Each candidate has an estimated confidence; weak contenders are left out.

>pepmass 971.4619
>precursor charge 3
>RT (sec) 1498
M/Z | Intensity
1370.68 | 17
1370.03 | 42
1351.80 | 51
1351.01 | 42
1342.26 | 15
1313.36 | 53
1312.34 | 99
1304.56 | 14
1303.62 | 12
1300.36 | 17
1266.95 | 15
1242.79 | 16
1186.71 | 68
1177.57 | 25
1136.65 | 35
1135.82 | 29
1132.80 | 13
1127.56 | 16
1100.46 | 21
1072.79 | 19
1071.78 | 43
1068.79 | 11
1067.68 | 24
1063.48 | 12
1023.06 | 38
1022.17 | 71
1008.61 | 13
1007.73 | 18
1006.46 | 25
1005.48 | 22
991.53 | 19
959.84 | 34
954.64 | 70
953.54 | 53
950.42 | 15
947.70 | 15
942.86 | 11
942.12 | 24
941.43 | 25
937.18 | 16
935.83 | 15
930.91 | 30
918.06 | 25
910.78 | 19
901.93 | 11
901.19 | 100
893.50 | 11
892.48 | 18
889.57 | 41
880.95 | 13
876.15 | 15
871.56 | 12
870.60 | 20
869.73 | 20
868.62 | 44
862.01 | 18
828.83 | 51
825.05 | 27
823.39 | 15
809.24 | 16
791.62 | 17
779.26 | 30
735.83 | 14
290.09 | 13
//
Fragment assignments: no ion series assigned
Candidates: no reliable match
Precursor neutral mass: 2911.364 Da

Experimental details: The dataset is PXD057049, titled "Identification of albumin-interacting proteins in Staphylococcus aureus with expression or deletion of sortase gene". Source organism: Staphylococcus aureus. Proteins were proteolysed with trypsin. Spectra were recorded on LTQ Orbitrap Elite using CID fragmentation. Fragment masses are of low resolution, good to about 0.5 m/z.